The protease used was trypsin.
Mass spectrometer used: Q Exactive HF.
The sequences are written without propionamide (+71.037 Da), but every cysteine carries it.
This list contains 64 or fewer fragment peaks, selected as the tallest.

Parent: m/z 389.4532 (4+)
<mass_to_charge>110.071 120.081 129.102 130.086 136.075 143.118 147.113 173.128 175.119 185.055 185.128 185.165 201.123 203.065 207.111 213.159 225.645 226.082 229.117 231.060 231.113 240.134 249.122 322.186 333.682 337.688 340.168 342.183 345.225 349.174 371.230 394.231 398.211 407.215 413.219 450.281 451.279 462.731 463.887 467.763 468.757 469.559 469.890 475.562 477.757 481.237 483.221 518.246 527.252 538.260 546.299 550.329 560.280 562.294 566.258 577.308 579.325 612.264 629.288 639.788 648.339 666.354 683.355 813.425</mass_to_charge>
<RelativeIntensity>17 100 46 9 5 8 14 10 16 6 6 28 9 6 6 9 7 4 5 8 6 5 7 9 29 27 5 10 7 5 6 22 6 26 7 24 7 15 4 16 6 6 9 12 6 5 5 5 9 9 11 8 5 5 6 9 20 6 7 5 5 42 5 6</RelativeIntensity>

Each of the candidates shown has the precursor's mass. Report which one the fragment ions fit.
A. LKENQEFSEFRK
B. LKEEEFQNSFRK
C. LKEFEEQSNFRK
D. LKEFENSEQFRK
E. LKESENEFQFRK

(A)
Tally of matched b and y ions: 10 for A, 5 for B, 5 for C, 5 for D and 5 for E.

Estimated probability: 99%
Peaks accounted for: [(120.081, "imm. F"), (129.102, "y1-H2O"), (666.354, "y5"), (333.682, "y5(2+)"), (407.215, "y6(2+)"), (450.281, "y3"), (579.325, "y4"), (462.731, "y7-H2O(2+)"), (147.113, "y1"), (527.252, "y8-NH3(2+)"), (130.086, "y1-NH3"), (225.645, "y3(2+)"), (371.230, "b3"), (813.425, "y6"), (398.211, "y6-H2O(2+)"), (562.294, "y4-NH3"), (481.237, "y11(3+)")]